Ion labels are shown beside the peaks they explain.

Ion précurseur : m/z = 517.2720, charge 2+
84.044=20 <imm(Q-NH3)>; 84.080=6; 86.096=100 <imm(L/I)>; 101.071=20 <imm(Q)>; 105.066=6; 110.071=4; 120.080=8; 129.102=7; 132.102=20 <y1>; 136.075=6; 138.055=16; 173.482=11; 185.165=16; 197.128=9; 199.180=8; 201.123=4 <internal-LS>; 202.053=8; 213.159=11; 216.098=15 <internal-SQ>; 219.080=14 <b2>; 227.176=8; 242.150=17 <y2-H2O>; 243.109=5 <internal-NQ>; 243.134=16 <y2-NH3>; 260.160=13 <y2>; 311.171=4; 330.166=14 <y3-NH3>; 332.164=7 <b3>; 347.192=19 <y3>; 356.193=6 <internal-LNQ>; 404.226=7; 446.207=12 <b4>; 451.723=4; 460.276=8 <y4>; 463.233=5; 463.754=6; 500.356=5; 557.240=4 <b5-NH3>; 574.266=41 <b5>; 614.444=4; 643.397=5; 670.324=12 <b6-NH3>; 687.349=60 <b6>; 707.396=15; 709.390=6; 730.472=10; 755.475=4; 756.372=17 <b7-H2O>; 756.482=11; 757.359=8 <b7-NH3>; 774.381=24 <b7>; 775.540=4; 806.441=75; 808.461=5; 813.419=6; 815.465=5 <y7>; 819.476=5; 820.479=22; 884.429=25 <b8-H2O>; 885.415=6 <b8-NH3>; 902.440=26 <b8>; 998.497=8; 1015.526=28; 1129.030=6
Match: AM(+15.99)LNQLSQL, probability 0.99
Molecular formula: C43H76N12O15S
Theoretical neutral mass: 1032.5274 Da
Intensity explained: 59%
Bond coverage: 7 of 8
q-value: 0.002
Protein: Trinucleotide repeat-containing gene 6A protein (TNRC6A, Q8NDV7)
Organism: Homo sapiens
Order taken from the database: A1-M2

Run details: Organism: Homo sapiens. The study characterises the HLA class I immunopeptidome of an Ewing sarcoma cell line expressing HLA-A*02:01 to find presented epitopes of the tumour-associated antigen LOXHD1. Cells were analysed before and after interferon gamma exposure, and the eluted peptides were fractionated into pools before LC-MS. Sample conditions: run type: fraction series; strain: SK-N-MC expressing HLA-A*02:01; material: cells; health: Ewing sarcoma; treatment: untreated; extract: HLA class I peptides (bb7.2 immunoprecipitation); fraction: 5. Measurement was carried out with no protease digestion. Tandem mass spectra were obtained on Orbitrap Fusion.